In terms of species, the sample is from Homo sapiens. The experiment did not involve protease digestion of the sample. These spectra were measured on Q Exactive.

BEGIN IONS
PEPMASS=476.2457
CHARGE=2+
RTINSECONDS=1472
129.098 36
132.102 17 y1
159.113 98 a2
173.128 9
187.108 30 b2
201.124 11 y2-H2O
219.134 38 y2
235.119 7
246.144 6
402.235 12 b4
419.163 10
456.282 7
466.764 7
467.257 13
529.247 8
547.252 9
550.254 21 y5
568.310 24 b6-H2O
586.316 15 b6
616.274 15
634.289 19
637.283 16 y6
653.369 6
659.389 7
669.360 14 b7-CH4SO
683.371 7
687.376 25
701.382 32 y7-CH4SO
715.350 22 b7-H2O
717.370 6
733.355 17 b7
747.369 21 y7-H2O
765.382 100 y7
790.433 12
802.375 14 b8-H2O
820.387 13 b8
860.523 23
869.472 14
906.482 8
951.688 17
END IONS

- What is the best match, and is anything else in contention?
  SVKSPSM(ox)SL
Match confidence: 99%
Could also be: none